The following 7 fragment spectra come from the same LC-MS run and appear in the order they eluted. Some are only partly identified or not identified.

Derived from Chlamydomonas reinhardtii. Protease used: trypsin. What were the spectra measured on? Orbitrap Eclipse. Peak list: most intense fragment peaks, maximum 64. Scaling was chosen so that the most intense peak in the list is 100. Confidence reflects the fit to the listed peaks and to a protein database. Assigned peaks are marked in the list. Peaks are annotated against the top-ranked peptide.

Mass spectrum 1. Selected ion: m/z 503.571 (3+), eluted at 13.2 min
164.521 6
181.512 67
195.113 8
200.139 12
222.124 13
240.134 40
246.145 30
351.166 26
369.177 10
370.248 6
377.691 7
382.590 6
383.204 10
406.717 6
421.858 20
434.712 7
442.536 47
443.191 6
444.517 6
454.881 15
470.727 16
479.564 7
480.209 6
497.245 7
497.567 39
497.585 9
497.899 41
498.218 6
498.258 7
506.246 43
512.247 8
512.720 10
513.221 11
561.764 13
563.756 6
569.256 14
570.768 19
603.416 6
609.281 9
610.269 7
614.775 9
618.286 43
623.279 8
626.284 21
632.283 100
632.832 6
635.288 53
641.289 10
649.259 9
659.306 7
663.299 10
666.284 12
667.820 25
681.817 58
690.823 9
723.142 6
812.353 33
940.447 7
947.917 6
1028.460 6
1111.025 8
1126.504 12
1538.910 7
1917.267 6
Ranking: unassigned

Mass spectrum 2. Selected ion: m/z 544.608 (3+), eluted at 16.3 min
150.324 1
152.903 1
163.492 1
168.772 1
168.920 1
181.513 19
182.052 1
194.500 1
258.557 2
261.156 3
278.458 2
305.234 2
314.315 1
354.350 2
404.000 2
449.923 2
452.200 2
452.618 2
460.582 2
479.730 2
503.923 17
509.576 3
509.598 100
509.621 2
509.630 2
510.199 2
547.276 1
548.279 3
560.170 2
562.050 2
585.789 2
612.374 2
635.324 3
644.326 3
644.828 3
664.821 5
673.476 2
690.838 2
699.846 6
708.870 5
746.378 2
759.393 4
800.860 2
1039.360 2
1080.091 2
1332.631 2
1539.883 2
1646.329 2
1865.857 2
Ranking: unidentified

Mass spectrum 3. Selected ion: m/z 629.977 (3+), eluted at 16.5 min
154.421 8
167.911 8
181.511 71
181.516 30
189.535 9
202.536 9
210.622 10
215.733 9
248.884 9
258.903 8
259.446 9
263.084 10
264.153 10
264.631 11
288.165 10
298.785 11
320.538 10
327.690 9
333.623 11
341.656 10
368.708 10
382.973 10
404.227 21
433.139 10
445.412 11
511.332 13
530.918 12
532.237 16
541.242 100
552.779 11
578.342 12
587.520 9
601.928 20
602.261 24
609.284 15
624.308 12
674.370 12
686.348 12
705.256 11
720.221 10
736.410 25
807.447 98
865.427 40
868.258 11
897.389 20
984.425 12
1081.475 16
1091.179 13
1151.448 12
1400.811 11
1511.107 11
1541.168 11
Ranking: no reliable match

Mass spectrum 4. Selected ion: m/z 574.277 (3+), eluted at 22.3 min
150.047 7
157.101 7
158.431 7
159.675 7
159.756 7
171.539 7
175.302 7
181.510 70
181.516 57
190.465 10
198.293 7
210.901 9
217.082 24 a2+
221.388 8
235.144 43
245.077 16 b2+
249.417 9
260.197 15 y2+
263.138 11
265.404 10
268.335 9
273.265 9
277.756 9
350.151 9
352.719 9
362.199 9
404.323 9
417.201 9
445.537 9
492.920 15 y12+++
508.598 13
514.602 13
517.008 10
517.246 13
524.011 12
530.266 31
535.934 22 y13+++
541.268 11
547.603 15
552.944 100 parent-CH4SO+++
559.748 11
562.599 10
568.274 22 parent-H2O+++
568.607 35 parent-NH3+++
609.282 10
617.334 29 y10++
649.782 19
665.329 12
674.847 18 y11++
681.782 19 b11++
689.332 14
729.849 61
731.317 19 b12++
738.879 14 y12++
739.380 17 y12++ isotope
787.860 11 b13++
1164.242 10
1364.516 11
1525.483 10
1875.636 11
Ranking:
#1 DEQDKRENAEM[+15.9949]VLK [90%]

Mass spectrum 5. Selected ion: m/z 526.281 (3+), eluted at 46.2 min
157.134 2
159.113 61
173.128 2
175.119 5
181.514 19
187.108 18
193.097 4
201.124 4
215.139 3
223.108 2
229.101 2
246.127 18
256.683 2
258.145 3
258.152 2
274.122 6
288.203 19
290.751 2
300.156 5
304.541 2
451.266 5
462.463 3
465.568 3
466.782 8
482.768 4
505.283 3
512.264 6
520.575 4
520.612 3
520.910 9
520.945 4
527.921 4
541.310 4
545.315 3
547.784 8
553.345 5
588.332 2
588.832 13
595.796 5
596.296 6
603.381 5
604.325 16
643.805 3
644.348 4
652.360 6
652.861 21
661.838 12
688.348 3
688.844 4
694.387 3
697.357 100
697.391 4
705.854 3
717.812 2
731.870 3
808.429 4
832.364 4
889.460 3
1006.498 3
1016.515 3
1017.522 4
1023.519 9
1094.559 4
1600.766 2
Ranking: no peptide assigned

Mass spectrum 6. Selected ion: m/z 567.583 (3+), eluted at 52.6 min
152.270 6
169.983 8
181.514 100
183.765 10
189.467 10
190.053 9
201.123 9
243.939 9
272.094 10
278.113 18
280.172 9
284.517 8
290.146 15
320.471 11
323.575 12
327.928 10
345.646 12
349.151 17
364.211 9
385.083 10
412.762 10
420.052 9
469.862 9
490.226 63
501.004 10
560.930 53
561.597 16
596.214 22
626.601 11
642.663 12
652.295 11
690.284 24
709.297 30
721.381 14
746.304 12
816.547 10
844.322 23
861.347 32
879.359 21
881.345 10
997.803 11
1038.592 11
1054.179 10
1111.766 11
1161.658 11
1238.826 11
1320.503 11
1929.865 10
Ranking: unassigned

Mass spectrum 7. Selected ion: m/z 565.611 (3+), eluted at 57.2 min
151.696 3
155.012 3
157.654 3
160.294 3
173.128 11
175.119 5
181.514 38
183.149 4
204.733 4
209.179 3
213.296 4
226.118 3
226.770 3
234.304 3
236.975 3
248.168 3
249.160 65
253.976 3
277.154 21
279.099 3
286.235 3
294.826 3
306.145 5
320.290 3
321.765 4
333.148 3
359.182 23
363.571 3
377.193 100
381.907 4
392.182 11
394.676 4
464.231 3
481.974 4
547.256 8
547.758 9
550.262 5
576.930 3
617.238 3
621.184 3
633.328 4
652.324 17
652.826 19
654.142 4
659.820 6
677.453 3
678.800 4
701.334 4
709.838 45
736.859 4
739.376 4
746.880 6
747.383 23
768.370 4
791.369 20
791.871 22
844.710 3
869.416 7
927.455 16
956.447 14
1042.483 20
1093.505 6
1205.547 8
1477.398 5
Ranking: no reliable match